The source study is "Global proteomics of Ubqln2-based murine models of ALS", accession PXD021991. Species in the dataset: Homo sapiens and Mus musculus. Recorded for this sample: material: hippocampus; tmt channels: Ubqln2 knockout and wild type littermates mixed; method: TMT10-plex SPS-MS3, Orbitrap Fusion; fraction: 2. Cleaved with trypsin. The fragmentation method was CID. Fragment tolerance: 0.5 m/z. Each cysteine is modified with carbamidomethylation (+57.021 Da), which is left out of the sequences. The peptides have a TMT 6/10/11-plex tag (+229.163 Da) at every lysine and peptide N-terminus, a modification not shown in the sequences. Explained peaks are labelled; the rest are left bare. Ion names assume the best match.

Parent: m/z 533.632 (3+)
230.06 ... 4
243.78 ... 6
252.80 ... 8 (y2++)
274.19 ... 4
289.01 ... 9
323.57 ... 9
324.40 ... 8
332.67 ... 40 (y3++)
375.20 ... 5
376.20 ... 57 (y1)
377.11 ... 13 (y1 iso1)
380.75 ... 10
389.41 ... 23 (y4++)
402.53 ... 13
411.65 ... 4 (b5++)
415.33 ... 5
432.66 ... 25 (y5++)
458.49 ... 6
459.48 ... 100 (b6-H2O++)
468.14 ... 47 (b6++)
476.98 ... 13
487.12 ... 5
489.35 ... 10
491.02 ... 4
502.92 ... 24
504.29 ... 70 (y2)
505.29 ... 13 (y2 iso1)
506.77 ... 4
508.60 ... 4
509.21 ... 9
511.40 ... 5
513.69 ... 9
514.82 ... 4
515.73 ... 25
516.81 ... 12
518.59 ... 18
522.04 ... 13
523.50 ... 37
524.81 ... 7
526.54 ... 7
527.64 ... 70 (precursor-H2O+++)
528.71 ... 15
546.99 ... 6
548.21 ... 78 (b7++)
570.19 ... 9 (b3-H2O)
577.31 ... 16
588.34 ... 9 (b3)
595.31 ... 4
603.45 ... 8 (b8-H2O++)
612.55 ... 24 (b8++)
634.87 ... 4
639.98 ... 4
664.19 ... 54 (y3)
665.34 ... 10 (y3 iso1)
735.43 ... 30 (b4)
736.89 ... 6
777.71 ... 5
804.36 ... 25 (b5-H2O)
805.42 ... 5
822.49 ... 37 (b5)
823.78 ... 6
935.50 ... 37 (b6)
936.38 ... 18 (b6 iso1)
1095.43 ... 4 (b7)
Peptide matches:
1) MNLFSLCQK | 0.99
Modifications: only the fixed ones
Theoretical neutral mass: 1597.8726 Da
Matched intensity: 69%
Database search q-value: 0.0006
Observed mass: 1597.874 Da